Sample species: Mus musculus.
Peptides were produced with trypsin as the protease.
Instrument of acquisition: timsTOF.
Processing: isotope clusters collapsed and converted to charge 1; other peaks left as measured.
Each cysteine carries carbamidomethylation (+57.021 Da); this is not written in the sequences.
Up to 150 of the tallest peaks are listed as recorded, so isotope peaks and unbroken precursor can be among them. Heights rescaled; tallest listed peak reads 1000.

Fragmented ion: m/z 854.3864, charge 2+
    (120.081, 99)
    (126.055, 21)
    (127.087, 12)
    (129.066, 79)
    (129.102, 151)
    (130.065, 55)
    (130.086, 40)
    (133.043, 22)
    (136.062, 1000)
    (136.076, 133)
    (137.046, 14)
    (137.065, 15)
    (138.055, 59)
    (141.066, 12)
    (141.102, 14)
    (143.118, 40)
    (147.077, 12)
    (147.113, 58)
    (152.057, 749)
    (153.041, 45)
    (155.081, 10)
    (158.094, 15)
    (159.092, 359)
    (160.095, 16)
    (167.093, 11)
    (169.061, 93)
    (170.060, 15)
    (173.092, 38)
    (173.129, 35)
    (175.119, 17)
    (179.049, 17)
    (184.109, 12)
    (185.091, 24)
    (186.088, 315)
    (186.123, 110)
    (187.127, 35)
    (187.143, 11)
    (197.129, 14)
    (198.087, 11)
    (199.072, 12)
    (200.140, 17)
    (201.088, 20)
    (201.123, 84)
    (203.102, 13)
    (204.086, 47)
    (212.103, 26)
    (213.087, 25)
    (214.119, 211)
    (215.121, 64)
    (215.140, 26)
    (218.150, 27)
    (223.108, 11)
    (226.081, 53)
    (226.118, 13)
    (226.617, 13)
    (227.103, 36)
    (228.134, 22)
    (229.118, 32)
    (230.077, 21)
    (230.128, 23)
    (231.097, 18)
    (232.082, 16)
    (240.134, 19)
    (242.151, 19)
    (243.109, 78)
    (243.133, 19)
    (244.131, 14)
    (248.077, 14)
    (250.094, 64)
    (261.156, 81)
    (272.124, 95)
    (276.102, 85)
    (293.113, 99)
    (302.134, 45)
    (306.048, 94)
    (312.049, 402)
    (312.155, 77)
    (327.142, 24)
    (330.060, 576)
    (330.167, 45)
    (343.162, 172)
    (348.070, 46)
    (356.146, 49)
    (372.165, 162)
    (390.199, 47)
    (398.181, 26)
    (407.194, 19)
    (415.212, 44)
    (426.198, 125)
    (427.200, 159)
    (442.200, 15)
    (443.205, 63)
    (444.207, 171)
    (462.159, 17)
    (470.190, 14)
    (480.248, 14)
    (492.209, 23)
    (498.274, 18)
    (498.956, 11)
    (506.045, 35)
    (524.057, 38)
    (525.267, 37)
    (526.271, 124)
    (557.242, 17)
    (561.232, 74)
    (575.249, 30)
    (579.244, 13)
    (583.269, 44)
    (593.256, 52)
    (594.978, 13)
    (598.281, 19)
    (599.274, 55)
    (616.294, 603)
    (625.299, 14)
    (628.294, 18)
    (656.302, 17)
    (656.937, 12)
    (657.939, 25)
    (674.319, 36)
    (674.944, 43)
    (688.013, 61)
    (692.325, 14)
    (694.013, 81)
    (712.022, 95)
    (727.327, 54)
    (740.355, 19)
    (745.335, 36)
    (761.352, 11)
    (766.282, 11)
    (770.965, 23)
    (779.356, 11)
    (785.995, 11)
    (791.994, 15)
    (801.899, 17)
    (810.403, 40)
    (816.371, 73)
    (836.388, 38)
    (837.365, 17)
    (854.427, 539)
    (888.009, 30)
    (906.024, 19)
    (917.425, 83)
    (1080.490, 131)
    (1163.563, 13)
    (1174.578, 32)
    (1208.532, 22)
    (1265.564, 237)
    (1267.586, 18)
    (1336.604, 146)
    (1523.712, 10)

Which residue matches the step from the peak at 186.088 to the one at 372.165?
The gap is 186.077, which matches tryptophan (W), residue mass 186.079.

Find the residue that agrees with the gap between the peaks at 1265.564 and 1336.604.
A difference of 71.040 is observed; it matches alanine (A), residue mass 71.037.

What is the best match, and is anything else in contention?
GQWAGGAYTAEPEENK (secure, 99%)

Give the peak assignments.
129.102 is y1-H2O; 130.086 is y1-NH3; 136.076 is immonium Y; 147.113 is y1; 158.094 is a2; 159.092 is immonium W; 160.095 is immonium W isotope; 169.061 is b2-NH3; 186.088 is b2; 244.131 is y2-NH3; 261.156 is y2; 302.134 is internal TAE; 356.146 is internal EPE; 372.165 is b3; 390.199 is y3; 407.194 is internal AYTA; 415.212 is a4; 443.205 is b4; 470.190 is internal PEEN; 557.242 is b6; 598.281 is y5-H2O; 599.274 is y5-NH3; 616.294 is y5; 628.294 is b7; 727.327 is y6-H2O; 745.335 is y6; 816.371 is y7; 917.425 is y8; 1080.490 is y9; 1208.532 is y11; 1265.564 is y12; 1336.604 is y13